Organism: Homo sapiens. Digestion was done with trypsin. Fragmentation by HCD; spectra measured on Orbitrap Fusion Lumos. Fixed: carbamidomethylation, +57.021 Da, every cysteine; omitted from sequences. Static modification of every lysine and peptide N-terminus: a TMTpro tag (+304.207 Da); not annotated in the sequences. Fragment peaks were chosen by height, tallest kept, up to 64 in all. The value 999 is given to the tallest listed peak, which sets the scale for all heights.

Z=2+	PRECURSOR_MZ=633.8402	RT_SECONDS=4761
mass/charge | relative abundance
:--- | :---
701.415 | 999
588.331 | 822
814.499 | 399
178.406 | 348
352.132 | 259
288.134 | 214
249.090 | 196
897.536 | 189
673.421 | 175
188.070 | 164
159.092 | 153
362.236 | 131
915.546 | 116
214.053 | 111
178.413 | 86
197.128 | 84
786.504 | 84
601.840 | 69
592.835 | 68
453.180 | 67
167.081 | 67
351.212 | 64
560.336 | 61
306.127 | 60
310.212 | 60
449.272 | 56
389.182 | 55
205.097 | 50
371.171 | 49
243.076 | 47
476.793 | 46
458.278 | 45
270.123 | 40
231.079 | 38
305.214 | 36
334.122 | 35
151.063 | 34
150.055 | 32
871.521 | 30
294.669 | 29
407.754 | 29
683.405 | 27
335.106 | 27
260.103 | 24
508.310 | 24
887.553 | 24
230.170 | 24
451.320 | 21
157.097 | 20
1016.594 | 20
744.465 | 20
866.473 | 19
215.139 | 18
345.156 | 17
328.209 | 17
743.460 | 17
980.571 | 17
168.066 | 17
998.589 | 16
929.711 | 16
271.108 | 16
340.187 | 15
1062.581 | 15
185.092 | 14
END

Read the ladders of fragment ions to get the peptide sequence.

The precursor sits at m/z 633.8402 with charge 2+, so the neutral mass is 1265.666 Da.

y ladder, read from the C-terminal end, beginning with water plus a proton (19.018):
y1 205.097: +186.079 = W
y2 352.132: +147.035 = M(+15.99)
y3 453.180: +101.048 = T
MH+ minus the last y ion: 813.49 = residues left unassigned

b ladder (N-terminus first), start = proton (1.007):
b1 362.236: +361.229 = G with the terminal +304.21
b3 588.331: +226.095 = tentatively E + P, order unknown
b4 701.415: +113.084 = L/I
b5 814.499: +113.084 = L/I
b6 915.546: +101.047 = T
b7 1062.581: +147.035 = M(+15.99)
Gap between the last b ion and the whole peptide (MH+, less water): 186.08 = W

So far the sequence reads G<226.095>LLTM(+15.99)W, with masses in place of the unread parts. L stands for leucine or isoleucine, which have the same mass.

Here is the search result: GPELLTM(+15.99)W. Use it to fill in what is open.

Gap 226.095 -> PE (226.095)
Calculated mass 1265.665 Da; observed 1265.666 Da.

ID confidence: confident
Peak assignments: 205.097 = y1, 352.132 = y2, 453.180 = y3, 362.236 = b1, 588.331 = b3, 701.415 = b4, 814.499 = b5, 915.546 = b6, 1062.581 = b7, 288.134 = y2-CH4SO, 334.122 = y2-H2O, 389.182 = y3-CH4SO, 683.405 = b4-H2O, 897.536 = b6-H2O, 998.589 = b7-CH4SO, 560.336 = a3, 673.421 = a4, 786.504 = a5, 887.553 = a6, 601.840 = p-CH4SO 2+, 197.128 = int. LT-H2O, 215.139 = int. LT, 231.079 = int. TM(+15.99)-H2O, 249.090 = int. TM(+15.99), 340.187 = int. PEL, 159.092 = imm W, 305.214 = intact tag